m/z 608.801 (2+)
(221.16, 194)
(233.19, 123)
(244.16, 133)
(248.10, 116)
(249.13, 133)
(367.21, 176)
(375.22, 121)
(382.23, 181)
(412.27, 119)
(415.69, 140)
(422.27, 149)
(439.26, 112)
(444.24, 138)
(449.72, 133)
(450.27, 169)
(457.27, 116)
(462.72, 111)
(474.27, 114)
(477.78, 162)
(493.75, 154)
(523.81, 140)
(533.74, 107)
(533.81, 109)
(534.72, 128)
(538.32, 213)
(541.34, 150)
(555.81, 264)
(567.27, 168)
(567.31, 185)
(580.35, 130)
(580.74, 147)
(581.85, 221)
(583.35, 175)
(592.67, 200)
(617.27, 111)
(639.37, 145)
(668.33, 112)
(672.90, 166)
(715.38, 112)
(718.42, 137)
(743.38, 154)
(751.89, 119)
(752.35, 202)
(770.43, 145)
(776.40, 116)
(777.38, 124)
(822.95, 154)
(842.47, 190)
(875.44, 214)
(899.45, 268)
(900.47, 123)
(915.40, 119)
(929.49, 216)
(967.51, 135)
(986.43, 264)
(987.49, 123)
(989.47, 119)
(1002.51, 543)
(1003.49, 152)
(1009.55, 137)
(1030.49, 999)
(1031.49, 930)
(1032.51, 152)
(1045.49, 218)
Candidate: TADGERLVGMPA - almost certain
Elemental formula: C50H85N15O18S
Calculated mass: 1215.5918 Da
Protein: Stress-70 protein, mitochondrial (HSPA9, P38646)
Organism: Homo sapiens
Measured neutral mass: 1215.587 Da
Cleavage: one end was not made by the enzyme
Fragment assignments: y(4) at 375.22; y(9) at 929.49; b(8) at 842.47; b(9) at 899.45; b(10) at 1030.49; a(10) at 1002.51; y(5) or b(5) at 474.27; y(7) or b(7) at 743.38; b(9) 13C at 900.47

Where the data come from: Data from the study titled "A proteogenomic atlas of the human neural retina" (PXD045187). The sample was taken from Homo sapiens. Proteins were subjected to digestion with chymotrypsin. The spectra were recorded on timsTOF Pro 2. Fragment tolerance: 0.5 m/z.